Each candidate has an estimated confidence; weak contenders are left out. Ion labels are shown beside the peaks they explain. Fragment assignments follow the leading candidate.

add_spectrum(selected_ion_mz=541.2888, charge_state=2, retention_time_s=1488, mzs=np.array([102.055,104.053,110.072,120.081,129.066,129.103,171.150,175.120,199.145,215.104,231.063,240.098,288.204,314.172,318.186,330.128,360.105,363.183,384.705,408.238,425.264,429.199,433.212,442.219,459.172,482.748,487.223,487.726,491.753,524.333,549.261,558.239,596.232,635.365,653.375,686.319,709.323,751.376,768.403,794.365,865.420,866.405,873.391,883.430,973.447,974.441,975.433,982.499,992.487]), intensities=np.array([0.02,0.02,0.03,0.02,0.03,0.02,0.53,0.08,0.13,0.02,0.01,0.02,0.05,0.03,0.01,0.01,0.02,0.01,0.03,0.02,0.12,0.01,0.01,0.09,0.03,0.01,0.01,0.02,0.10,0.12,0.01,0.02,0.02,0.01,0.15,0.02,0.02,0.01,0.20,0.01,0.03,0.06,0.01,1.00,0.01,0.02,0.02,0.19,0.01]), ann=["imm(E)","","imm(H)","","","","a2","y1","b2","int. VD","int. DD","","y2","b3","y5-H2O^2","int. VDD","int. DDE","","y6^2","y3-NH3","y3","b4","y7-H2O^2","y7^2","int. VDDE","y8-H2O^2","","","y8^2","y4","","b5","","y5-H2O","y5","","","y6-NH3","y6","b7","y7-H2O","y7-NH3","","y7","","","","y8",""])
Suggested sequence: VVDDEVHIR
P(correct): 0.99
Lower-ranked matches: none close
Modified residues: none; Precursor mass error: +6.2 ppm; Explained intensity: 92%; Bonds covered: 8 of 8; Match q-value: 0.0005; Protein match: Response regulator (DVU_0138, Q72FS5); Residues: 8-16; Measured neutral mass: 1080.563 Da

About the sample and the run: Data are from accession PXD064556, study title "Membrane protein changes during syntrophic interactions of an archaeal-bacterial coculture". Species listed for the study: Nitratidesulfovibrio vulgaris str. Hildenborough and Methanococcus maripaludis S2. Sample conditions: material: whole cells; medium: CCMA medium, anaerobic, 37 °C; time: stationary phase. The protease used was trypsin. Fragmentation was carried out by HCD, with Orbitrap Exploris 480 as the instrument.